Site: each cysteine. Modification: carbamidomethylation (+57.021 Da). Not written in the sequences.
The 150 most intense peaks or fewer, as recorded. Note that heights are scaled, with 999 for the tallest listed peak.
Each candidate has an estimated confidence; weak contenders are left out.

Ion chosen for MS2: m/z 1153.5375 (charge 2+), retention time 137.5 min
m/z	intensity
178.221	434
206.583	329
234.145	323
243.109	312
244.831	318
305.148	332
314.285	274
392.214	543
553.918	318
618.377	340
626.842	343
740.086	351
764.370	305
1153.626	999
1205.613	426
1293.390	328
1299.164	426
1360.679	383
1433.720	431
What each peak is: y2 (234.145); b3 (243.109); y4 (392.214); y6 (618.377); y11 (1205.613); y13 (1433.720)
Possible identities:
1. NGANCNLEDLDNWTALISASK 90%
Chemical formula: C96H152N28O36S; Source protein: Kinase D-interacting substrate of 220 kDa (KIDINS220, Q9ULH0); Position in protein: 60-80; Protein's organism: Homo sapiens

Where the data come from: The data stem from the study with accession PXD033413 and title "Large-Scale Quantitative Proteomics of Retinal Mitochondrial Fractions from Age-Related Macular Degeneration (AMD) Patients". This sample is of Homo sapiens origin. Conditions of this sample: material: retinal pigment epithelium, organelle-enriched fraction; clinical group: no AMD (Minnesota Grading System stage 1). Proteins were digested with trypsin. Data were collected on Orbitrap Fusion Lumos.